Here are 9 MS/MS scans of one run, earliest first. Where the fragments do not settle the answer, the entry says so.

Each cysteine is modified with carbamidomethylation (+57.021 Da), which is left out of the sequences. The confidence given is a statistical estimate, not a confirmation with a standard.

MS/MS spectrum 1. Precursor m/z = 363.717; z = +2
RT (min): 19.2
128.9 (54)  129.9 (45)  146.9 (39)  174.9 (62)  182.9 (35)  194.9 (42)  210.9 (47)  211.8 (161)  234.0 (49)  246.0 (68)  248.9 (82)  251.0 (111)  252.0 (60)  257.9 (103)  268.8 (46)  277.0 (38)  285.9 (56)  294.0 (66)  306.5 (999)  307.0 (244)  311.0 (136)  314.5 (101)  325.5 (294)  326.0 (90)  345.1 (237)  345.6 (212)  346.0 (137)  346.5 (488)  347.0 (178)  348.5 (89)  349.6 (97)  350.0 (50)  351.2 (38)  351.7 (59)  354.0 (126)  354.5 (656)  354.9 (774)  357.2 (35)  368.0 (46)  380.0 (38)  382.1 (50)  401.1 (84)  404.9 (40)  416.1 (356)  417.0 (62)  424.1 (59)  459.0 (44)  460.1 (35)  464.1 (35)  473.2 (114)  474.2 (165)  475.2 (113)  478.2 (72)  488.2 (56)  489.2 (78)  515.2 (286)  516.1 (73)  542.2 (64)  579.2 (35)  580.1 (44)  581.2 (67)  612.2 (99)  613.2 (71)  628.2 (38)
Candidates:
  NPVAVAR (confidence 0.85)
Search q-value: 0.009; Observed mass: 725.419 Da
Assignments: 174.9 = y1+, 194.9 = b2-NH3+, 211.8 = b2+, 246.0 = y2+, 294.0 = b3-NH3+, 306.5 = y6++, 311.0 = b3+, 345.1 = y3+, 354.9 = prec-H2O++, 382.1 = b4+, 416.1 = y4+, 417.0 = y4+ iso1, 464.1 = b5-NH3+, 515.2 = y5+, 516.1 = y5+ iso1, 612.2 = y6+

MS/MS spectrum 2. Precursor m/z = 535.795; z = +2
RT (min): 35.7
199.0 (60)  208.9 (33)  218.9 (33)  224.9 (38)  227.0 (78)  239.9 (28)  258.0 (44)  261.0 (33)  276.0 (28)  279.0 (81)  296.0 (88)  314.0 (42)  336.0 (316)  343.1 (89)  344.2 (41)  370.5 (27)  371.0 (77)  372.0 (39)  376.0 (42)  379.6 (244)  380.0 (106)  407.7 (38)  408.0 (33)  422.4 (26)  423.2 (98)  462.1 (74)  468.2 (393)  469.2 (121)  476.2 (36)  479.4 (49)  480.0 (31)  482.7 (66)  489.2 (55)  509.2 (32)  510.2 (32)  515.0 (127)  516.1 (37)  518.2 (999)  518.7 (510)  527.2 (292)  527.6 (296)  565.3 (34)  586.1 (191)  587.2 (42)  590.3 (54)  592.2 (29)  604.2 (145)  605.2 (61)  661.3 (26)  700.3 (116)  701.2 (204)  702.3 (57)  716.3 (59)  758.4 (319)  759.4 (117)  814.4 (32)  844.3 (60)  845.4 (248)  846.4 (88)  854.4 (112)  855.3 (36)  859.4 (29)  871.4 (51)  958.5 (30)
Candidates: no reliable match
Observed mass: 1069.575 Da

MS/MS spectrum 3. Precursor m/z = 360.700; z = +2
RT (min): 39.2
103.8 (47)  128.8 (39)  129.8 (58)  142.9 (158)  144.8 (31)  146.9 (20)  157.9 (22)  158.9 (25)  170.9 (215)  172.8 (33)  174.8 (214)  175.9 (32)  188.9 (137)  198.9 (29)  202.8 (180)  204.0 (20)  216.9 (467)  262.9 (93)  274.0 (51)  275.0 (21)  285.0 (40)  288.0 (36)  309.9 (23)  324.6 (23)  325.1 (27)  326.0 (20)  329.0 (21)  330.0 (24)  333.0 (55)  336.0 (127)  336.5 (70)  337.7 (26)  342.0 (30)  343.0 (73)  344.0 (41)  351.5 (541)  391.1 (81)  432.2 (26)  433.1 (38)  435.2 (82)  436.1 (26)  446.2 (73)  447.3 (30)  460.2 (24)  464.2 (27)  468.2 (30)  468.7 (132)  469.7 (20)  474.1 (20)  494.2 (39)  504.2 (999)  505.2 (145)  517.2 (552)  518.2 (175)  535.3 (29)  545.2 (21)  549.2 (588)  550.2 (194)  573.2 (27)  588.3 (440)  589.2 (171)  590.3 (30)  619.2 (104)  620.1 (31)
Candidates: no confident match
Observed mass: 719.385 Da

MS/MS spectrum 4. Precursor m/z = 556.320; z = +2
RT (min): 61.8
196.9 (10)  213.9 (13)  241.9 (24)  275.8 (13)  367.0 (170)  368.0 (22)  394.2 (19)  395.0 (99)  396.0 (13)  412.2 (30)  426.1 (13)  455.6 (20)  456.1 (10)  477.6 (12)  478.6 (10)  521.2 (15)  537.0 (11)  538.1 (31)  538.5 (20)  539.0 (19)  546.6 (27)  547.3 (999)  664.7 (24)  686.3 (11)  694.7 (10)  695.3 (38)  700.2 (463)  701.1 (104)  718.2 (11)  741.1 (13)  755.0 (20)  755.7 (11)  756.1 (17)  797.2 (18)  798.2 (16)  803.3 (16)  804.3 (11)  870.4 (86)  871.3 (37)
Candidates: unknown
Observed mass: 1110.625 Da

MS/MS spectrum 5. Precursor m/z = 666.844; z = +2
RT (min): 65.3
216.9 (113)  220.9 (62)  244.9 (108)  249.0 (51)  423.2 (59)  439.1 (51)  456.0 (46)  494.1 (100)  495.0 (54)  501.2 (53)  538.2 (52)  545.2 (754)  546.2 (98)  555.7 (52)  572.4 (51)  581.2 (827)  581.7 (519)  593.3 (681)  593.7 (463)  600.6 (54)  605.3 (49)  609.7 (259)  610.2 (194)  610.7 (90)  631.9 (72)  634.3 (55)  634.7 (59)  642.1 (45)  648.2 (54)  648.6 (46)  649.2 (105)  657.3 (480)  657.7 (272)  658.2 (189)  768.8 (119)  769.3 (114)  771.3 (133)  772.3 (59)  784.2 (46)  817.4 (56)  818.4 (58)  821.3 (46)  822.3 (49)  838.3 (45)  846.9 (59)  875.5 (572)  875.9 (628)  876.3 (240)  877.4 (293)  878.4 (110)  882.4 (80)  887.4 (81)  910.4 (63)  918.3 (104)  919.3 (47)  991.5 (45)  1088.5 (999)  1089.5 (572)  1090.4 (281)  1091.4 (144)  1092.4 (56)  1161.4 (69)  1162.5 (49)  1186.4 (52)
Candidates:
  FPPNPEIDYIK (confidence 0.85)
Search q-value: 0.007; Observed mass: 1331.673 Da
Assignments: 216.9 = a2+, 244.9 = b2+, 423.2 = y3+, 439.1 = b4-NH3+, 456.0 = b4+, 538.2 = y4+, 545.2 = y9++, 593.3 = y10++, 634.3 = y5-NH3+, 657.7 = prec-H2O++, 877.4 = y7+, 878.4 = y7+ iso1, 882.4 = a8+, 910.4 = b8+, 991.5 = y8+, 1088.5 = y9+, 1089.5 = y9+ iso1, 1186.4 = b10+

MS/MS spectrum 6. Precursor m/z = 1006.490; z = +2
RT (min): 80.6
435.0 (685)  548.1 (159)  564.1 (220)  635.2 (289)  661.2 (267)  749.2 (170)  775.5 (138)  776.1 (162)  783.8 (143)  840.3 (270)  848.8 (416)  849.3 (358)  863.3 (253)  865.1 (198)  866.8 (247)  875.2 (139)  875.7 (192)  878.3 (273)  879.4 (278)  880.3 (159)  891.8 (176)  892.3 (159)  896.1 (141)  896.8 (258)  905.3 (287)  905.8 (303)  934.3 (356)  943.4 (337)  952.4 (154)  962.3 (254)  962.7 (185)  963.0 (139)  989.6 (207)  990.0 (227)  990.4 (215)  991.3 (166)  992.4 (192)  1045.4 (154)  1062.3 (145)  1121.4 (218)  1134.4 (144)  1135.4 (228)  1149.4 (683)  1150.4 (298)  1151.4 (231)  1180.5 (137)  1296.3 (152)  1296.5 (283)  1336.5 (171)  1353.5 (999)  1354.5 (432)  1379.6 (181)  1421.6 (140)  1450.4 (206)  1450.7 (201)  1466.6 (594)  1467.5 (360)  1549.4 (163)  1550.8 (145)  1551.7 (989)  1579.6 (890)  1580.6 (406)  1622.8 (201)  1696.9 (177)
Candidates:
  SSDGGGMITGSAGAFLVLESR (confidence 0.30)
Observed mass: 2010.965 Da
Assignments: 564.1 = a7+, 863.3 = b10+ or y7+, 934.3 = y8+, 963.0 = y20++, 1045.4 = y10-NH3+, 1062.3 = y10+, 1149.4 = y11+, 1150.4 = y11+ iso1, 1296.5 = b15+, 1551.7 = y15+

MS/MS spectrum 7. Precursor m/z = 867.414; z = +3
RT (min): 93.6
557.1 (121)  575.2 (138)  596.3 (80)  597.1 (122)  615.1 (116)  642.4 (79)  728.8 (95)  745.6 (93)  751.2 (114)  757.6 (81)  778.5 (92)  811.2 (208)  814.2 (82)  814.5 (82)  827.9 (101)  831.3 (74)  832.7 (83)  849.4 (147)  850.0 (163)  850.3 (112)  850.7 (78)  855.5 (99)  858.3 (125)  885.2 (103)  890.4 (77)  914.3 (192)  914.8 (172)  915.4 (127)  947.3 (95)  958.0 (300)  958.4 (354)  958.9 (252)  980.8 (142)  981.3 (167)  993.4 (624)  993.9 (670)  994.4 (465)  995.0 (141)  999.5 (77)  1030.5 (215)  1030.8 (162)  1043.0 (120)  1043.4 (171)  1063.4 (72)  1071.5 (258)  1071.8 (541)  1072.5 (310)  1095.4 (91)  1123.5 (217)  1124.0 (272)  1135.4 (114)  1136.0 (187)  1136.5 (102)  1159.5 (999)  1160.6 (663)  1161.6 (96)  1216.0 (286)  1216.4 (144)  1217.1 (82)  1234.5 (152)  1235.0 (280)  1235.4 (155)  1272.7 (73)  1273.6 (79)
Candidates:
  ADGSQGVASGAAMADAEIIAMNWHVK (confidence 0.90)
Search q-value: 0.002; Observed mass: 2599.220 Da
Assignments: 615.1 = b7+, 745.6 = b17++, 814.2 = y6+, 850.7 = y15++, 885.2 = y7+ or b20-H2O++, 914.8 = y17++, 958.4 = y18++, 993.9 = y19++, 1043.0 = y20++, 1071.8 = y21++, 1272.7 = b15-NH3+

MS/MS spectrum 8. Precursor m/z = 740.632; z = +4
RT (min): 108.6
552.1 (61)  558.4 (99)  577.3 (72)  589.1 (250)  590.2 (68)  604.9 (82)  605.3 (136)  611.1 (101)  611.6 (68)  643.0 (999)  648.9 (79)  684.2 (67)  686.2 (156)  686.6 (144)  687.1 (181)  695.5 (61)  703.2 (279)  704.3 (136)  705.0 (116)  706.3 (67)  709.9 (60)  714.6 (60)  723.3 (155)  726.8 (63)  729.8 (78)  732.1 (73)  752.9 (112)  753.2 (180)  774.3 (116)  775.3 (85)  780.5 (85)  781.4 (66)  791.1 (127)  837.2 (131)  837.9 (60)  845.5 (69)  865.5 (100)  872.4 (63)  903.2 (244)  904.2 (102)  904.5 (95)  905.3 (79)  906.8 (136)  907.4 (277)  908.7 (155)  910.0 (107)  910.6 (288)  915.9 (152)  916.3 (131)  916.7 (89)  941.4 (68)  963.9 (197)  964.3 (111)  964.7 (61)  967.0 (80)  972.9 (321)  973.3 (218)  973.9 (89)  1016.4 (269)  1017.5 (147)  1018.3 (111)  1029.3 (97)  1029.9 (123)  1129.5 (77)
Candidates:
  HVPEPTVHEGPFTMIGTILEANPFLGR (confidence 0.95)
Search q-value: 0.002; Observed mass: 2958.499 Da
Assignments: 589.1 = y5+, 590.2 = y5+ iso1, 643.0 = b6-H2O+ or b18-H2O+++, 686.2 = y6-NH3+ or b19+++, 703.2 = y6+, 704.3 = y6+ iso1, 714.6 = b13++, 774.3 = y7+, 780.5 = b14++, 865.5 = b16++, 903.2 = y8+, 904.2 = y8+ iso1, 915.9 = b17++, 972.9 = b18++, 1016.4 = y9+, 1017.5 = y9+ iso1, 1129.5 = y10+

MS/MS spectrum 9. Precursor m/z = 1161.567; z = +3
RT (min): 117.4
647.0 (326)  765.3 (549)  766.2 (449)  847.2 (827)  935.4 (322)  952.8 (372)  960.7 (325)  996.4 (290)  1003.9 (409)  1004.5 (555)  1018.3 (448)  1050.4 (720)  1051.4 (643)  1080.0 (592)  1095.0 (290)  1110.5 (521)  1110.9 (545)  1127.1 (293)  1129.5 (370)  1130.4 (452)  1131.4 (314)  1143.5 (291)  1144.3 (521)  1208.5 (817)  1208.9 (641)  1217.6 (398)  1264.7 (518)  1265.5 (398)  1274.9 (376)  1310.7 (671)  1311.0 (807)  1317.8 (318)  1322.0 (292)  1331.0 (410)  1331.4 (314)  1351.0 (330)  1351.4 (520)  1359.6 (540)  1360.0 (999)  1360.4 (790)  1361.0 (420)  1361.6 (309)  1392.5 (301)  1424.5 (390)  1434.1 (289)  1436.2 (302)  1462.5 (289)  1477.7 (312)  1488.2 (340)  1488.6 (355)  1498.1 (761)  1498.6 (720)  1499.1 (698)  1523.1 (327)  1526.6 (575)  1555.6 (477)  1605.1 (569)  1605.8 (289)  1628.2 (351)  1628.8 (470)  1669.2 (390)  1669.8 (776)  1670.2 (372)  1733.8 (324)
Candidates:
  VEPLAAEIGATLVGHCDVADEATIDAVFENVEK (confidence 0.50)
Observed mass: 3481.679 Da
Assignments: 765.3 = y6+, 935.4 = y8+, 952.8 = b19++, 1050.4 = y9+, 1217.6 = b24++, 1264.7 = y11+ or b13+, 1274.9 = b25++, 1331.0 = y25++, 1360.0 = b27++, 1498.1 = b29++, 1523.1 = y29++, 1628.2 = y31++, 1669.2 = b32++, 1733.8 = b17+

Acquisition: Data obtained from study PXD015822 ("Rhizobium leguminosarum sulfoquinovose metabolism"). Sample: Rhizobium cf. leguminosarum. Sample details: material: whole cell lysate; treatment: sulfoquinovose. The digestion used trypsin. Instrument and fragmentation method: LTQ Orbitrap Elite, CID. Fragment m/z values are accurate only to about 0.5.